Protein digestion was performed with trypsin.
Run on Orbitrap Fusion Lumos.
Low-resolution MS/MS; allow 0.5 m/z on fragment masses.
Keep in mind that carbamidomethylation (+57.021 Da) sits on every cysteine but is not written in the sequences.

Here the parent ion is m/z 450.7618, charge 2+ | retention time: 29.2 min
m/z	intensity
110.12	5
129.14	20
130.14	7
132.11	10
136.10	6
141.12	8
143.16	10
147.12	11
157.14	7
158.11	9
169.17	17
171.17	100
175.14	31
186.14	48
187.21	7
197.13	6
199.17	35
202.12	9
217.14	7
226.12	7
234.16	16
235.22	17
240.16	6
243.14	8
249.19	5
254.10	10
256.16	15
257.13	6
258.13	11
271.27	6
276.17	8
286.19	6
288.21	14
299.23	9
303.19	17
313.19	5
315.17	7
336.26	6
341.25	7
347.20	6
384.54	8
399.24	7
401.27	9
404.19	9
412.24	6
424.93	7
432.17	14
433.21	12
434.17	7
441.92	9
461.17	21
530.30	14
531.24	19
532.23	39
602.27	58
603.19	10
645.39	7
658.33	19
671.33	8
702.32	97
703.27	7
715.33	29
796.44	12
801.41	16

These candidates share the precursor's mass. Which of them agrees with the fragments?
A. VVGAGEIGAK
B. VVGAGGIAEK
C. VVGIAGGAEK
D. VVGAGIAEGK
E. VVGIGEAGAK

Option C, VVGIAGGAEK. b and y ions matched in the spectrum: 8 for A, 10 for B, 12 for C, 9 for D and 8 for E.

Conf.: 0.99
Peak annotations:
147.12  y(1) +K
276.17  y(2) +E
347.20  y(3) +A
404.19  y(4) +G
461.17  y(5) +G
532.23  y(6) +A
645.39  y(7) +I
702.32  y(8) +G
801.41  y(9) +V
401.27  y(9)²⁺
199.17  b(2) +VV
256.16  b(3) +G
129.14  y(1)-H2O
258.13  y(2)-H2O
171.17  a(2)
341.25  a(4)
412.24  a(5)
441.92  prec-H2O²⁺
703.27  y(8) M+1